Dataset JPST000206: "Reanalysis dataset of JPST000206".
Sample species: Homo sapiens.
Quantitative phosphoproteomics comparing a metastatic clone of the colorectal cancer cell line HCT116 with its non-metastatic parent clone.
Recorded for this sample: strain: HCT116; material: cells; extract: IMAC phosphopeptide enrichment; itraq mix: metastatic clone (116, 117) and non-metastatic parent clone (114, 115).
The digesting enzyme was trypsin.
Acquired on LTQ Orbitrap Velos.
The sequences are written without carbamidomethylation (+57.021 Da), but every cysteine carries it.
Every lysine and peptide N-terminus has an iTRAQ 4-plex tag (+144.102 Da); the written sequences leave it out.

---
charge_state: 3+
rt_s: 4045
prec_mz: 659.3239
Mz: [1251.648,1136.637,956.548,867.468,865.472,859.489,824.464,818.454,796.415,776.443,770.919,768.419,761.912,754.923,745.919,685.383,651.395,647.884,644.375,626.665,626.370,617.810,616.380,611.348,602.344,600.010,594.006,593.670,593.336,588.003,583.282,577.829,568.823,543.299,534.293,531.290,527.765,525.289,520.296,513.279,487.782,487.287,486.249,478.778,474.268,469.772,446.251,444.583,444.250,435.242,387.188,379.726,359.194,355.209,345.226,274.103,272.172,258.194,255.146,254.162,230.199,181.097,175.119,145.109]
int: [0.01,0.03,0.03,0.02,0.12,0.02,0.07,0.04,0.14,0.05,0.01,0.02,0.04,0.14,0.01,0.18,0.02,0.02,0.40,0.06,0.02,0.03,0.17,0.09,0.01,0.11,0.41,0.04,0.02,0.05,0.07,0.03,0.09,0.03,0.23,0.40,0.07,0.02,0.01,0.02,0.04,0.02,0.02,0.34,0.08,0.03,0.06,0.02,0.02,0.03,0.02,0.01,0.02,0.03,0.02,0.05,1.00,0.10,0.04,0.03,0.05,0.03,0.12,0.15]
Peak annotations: 175.119 y(1)+ +R, 272.172 y(2)+ +P, 527.765 y(7)++, 258.194 b(1)+ +I, 345.226 b(2)+ +S, 474.268 b(3)+ +E, 531.290 b(4)+ +G, 644.375 b(5)+ +L, 254.162 y(2)-H2O+, 255.146 y(2)-NH3+, 355.209 y(3)-H3PO4+, 486.249 y(4)-H3PO4+, 379.726 y(5)-H3PO4++, 859.489 y(6)-H3PO4+, 956.548 y(7)-H3PO4+, 478.778 y(7)-H3PO4++, 617.810 y(9)-H3PO4++, 513.279 b(4)-H2O+, 824.464 b(7)-H3PO4+, 647.884 b(10)-H3PO4++, 230.199 a(1)+, 616.380 a(5)+, 626.665 p-H3PO4+++, 274.103 internal SEG, 387.188 internal SEGL, 602.344 internal PTKM, 145.109 cleaved tag
Likeliest peptide: ISEGLPT(+79.97)PTKMT(+79.97)PR
Conf.: 99%
Modifications: phosphorylation on T7 and phosphorylation on T12; Chemical formula: C74[13C]6H140N20[15N]2O29P2S; Theoretical neutral mass: 1974.9495 Da; Order not fixed by the main ion series: P6-T7, P8-T12